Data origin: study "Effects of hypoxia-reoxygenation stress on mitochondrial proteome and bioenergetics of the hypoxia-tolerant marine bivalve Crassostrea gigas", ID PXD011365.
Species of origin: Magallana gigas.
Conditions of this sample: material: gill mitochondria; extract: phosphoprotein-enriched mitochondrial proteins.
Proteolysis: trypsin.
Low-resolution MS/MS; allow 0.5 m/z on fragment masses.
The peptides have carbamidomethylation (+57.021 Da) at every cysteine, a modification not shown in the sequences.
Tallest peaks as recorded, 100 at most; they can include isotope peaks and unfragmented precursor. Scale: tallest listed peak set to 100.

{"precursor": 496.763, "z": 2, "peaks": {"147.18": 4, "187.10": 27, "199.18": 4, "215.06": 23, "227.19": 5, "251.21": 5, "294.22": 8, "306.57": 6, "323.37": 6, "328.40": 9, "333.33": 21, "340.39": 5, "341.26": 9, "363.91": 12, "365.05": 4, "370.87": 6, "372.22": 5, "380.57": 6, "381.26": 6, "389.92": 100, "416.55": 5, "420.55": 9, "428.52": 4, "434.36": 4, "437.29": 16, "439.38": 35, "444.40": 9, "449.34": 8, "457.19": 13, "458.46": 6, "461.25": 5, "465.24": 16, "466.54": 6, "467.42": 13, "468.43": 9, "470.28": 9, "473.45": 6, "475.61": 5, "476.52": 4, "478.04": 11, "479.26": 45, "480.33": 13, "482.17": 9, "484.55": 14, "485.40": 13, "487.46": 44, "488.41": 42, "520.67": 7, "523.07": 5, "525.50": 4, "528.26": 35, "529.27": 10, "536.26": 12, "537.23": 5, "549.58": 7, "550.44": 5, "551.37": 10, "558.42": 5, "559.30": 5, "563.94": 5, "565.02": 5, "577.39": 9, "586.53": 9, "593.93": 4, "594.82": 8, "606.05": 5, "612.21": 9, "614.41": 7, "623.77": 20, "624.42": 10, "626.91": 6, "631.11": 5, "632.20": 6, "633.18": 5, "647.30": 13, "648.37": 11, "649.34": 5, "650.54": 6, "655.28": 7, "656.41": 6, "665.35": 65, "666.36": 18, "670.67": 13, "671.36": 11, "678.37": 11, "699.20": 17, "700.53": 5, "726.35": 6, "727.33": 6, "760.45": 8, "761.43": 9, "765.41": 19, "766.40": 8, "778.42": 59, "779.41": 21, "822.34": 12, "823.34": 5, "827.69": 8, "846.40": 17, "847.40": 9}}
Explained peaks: 389.92 is y6++; 665.35 is y5; 778.42 is y6; 487.46 is p-H2O++; 439.38 is y7++; 528.26 is y4; 187.10 is a2; 215.06 is b2; 779.41 is y6 M+1; 333.33 is y5++; 666.36 is y5 M+1; 846.40 is b7; 437.29 is a4; 465.24 is b4; 457.19 is y3; 536.26 is b5; 671.36 is a6; 529.27 is y4 M+1; 761.43 is y6-NH3; 847.40 is b7 M+1; 294.22 is y2; 760.45 is y6-H2O; 537.23 is b5 M+1; 147.18 is y1
Matches:
1. DVLHAYFK | 99%
PTMs: none
Calculated monoisotopic mass: 991.5127 Da
Backbone bonds with an ion: 7 of 7
Order taken from the database: none